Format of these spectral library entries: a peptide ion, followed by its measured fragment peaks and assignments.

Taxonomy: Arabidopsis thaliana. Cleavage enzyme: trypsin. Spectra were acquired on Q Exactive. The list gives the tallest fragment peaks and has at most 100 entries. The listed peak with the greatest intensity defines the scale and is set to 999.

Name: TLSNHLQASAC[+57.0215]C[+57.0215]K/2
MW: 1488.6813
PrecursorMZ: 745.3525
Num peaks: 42
120.081 97
129.102 273 y1-H2O
147.112 114 y1
158.094 69
175.120 511
187.144 221 a2
197.129 66 b2-H2O
215.139 72 b2
228.099 482
268.129 70
288.203 252
299.136 509
307.144 414 y2
354.217 430
370.171 85
371.238 65
408.085 69
451.091 283
467.170 80 y3
504.274 68
553.269 71 b5
580.133 208
589.231 107
609.334 86
625.241 68 y5
630.343 999
645.362 67
656.244 224
696.273 89 y6
716.373 95
728.342 105
736.833 67 precursor-NH3²⁺
807.323 83 y7-NH3
824.335 78 y7
937.425 198 y8
967.421 93
1053.452 68
1054.445 96
1119.425 96
1125.476 71
1189.457 65
1275.560 83 y11
P(correct): 99%